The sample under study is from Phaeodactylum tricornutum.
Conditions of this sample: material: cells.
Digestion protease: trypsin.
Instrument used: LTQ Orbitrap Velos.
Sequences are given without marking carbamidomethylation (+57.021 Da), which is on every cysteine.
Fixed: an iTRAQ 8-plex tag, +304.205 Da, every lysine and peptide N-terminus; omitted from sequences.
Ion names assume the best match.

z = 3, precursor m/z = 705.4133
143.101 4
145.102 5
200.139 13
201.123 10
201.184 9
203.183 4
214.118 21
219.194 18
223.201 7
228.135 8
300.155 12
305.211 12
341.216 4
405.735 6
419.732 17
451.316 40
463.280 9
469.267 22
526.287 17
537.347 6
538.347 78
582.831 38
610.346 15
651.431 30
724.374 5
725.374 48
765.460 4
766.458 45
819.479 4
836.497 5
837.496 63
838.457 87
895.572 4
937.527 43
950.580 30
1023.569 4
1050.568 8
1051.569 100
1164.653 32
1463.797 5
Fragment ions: 451.316 is y1, 538.347 is y2, 651.431 is y3, 766.458 is y4, 837.496 is y5, 950.580 is y6, 463.280 is b2, 610.346 is b3, 725.374 is b4, 838.457 is b5, 937.527 is b6, 1051.569 is b7, 1164.653 is b8, 1463.797 is b11, 819.479 is y5-H2O, 1023.569 is a7, 200.139 is int. NI-CO, 201.123 is int. LS, 214.118 is int. VN, 228.135 is int. NI, 300.155 is int. LAD, 341.216 is int. NIL, 305.211 is whole tag
Proposed sequence: GTFDLVNILADLSK
Chance of being right: 99%
Molecular formula: C82[13C]14H160N22[15N]2O28; Calculated mass: 2113.2244 Da; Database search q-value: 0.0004; Species: Phaeodactylum tricornutum